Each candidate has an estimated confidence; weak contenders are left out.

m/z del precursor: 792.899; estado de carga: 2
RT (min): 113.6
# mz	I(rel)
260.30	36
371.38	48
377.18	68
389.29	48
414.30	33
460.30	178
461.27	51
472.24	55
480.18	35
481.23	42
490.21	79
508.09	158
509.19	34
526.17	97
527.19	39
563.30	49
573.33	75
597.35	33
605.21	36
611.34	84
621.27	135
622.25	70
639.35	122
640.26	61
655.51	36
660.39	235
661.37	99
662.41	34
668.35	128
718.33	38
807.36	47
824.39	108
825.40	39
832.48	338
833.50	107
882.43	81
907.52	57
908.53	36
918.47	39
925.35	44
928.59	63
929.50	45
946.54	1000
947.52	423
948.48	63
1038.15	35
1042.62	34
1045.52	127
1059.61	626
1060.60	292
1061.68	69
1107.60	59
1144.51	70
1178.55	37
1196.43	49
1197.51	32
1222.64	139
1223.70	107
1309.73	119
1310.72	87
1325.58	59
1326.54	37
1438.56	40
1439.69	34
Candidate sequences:
#1 SGMSYINATSIAEIK (very high, 99%)
Elemental formula: C68H113N17O24S; Theoretical neutral mass: 1583.7865 Da; Explained intensity: 80%; Bonds covered: 12 of 14; Protein: Guanosine monophosphate reductase (B9G79_10140, A0A1Z3N8V4); Neutral mass: 1583.783 Da; Residues the ladder does not order: S1-M3
Interpreted peaks:
ion	m/z
y2	260.30
y3	389.29
y4	460.30
y5	573.33
y6	660.39
y8	832.48
y9	946.54
y10	1059.61
y11	1222.64
y12	1309.73
y12^2	655.51
b5	526.17
b6	639.35
b8	824.39
b9	925.35
b12	1196.43
b13	1325.58
b14	1438.56
y9-H2O	928.59
y10-NH3	1042.62
b5-H2O	508.09
b6-H2O	621.27
b8-NH3	807.36
b9-H2O	907.52
b11-H2O	1107.60
b12-H2O	1178.55
a6	611.34
y4 iso1	461.27
b5 iso1	527.19
b6 iso1	640.26
y6 iso1	661.37
b8 iso1	825.40
y8 iso1	833.50
y9 iso1	947.52
y10 iso1	1060.60
b12 iso1	1197.51
y11 iso1	1223.70
y12 iso1	1310.72
b13 iso1	1326.54
b14 iso1	1439.69

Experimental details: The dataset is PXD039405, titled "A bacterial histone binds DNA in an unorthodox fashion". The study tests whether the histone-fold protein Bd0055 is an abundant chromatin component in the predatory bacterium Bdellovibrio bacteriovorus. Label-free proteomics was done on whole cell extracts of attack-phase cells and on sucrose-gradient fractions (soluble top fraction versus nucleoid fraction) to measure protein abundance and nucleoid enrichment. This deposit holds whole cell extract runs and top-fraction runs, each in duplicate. Sample details: organism: Bdellovibrio bacteriovorus; material: cells; extract: sucrose gradient top fraction (soluble cytosolic proteins); method: LTQ Orbitrap Velos, CID, 120 min stepped gradient. Cleaved with trypsin. The method of fragmentation was CID. Fragments were measured at unit resolution, so match them within 0.5 m/z.